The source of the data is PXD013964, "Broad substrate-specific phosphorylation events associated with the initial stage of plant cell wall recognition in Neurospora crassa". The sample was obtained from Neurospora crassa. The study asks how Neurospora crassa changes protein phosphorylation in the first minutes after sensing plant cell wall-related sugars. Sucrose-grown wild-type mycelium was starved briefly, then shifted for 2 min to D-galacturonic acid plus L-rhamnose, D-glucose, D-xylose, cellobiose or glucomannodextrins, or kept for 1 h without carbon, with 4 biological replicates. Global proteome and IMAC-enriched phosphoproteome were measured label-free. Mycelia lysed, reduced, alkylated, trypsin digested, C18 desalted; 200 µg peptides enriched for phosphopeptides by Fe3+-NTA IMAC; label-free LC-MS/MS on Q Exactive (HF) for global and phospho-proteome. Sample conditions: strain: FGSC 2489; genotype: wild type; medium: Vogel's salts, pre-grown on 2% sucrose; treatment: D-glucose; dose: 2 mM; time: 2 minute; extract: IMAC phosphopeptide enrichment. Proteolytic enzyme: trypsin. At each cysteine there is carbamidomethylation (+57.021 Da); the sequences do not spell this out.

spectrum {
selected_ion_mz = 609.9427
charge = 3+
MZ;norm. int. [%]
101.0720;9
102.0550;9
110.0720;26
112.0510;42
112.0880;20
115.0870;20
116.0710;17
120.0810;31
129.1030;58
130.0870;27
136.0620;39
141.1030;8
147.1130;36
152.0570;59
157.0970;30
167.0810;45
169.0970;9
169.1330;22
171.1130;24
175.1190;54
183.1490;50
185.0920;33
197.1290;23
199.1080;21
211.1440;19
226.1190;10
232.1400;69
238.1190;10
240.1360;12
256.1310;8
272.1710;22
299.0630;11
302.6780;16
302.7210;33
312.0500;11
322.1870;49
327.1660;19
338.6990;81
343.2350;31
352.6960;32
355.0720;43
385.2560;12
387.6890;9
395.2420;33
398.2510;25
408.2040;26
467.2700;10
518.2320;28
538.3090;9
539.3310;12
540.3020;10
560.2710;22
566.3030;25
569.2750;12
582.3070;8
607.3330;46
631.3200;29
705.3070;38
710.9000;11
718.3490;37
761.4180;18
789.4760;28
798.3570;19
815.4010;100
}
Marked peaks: 175.1190 y1 +R | 232.1400 y2 +G | 518.2320 y5 +NGD | 631.3200 y6 +I | 718.3490 y7 +S | 815.4010 y8 +P | 408.2040 y8(2+) | 398.2510 b3 +RIQ | 467.2700 b4-H3PO4 | 538.3090 b5-H3PO4 | 705.3070 b6-H3PO4 | 101.0720 imm Q | 112.0880 imm R-NH3
Best match: RIQS(ph)AS(ph)PIPSINGDGR
ID confidence: 99%
Modifications: phosphorylation on S4 and phosphorylation on S6 | Formula: C69H120N24O30P2 | Intensity explained: 26% | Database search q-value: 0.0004 | Organism: Neurospora crassa